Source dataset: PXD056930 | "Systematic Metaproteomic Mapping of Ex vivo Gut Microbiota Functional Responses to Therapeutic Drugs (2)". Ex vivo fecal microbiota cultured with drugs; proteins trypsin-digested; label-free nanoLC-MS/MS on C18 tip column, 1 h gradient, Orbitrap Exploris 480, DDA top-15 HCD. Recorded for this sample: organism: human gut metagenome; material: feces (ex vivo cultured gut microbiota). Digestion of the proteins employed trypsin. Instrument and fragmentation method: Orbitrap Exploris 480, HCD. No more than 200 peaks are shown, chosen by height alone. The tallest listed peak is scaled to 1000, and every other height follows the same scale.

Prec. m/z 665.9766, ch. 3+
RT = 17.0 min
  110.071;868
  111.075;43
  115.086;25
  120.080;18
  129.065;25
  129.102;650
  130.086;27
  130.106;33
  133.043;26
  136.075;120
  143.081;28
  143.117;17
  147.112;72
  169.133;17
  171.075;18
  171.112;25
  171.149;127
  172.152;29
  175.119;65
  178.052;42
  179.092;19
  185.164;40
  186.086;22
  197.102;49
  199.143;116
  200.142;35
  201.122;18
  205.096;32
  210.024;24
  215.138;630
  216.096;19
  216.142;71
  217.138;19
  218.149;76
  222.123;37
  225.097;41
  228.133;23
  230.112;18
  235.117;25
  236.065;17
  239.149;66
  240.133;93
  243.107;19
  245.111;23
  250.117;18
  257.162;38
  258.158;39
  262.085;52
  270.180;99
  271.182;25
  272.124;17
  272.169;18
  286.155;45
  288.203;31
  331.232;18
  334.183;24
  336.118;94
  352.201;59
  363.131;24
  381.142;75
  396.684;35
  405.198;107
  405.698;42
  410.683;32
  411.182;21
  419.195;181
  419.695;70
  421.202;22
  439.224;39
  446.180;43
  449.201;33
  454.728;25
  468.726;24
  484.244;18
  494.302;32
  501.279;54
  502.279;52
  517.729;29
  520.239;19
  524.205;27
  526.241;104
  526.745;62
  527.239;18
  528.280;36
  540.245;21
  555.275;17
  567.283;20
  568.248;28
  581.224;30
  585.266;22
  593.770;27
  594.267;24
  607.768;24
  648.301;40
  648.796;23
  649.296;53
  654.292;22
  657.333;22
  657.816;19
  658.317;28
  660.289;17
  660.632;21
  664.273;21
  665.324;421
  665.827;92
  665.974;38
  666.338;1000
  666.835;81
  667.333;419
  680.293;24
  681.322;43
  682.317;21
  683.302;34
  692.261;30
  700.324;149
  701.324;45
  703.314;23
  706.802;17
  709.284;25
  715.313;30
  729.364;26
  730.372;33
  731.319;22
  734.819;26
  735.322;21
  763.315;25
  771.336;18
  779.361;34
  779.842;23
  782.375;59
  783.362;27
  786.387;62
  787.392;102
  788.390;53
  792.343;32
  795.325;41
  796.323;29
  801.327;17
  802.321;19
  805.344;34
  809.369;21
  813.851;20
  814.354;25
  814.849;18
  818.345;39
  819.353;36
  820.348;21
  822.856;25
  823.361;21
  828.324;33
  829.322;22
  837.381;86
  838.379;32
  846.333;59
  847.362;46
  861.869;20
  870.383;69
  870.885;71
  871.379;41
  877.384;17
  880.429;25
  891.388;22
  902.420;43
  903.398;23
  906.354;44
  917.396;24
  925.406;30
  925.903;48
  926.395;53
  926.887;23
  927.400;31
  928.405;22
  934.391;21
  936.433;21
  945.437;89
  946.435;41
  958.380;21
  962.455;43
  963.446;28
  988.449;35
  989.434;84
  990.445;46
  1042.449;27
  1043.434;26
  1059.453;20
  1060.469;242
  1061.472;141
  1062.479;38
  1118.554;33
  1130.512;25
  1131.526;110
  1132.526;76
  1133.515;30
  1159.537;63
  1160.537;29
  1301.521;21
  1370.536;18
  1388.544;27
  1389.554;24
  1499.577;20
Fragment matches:
215.14,y2 +PV
352.20,y3 +H
439.22,y4 +S
567.28,y5 +Q
681.32,y6 +N
782.38,y7 +T
945.44,y8 +Y
1060.47,y9 +D
1159.54,y10 +V
734.82,y13^2 +GDH
792.34,y14^2 +D
870.38,y16^2 +GV
257.16,b2 +KQ
528.28,b5 +GVD
700.32,b7 +GD
837.38,b8 +H
419.20,b8^2
936.43,b9 +V
468.73,b9^2
526.24,b10^2 +D
607.77,b11^2 +Y
715.31,b13^2 +TN
779.36,b14^2 +Q
822.86,b15^2 +S
891.39,b16^2 +H
334.18,y3-18
1042.45,y9-18
1043.43,y9-17
861.87,y16-17^2
925.41,y17-18^2
925.90,y17-17^2
239.15,b2-18
240.13,b2-17
120.08,b2-18^2
682.32,b7-18
683.30,b7-17
410.68,b8-17^2
517.73,b10-17^2
649.30,b12-18^2
706.80,b13-17^2
813.85,b15-18^2
814.35,b15-17^2
660.29,prec-17^3
665.97,prec^3
186.09,internal-QG
197.10,internal-SH-28
216.10,internal-TN
225.10,internal-SH
235.12,internal-HP
243.11,internal-NQ
272.12,internal-GVD
110.07,immonium H
136.08,immonium Y
111.08,immonium H iso1
216.14,y2 iso1
411.18,b8-17^2 iso1
419.70,b8^2 iso1
526.75,b10^2 iso1
701.32,b7 iso1
735.32,y13^2 iso1
814.85,b15-17^2 iso1
823.36,b15^2 iso1
838.38,b8 iso1
870.89,y16^2 iso1
871.38,y16^2 iso2
946.44,y8 iso1
1061.47,y9 iso1
1062.48,y9 iso2
1160.54,y10 iso1
Peptide: KQGVDGDHVDYTNQSHPV
Confidence in the match: 99%
Mods: none
Formula: C84H126N26O31
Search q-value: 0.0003
Stretches of unproven order: K1-Q2, G3-V4, G6-D7, P17-V18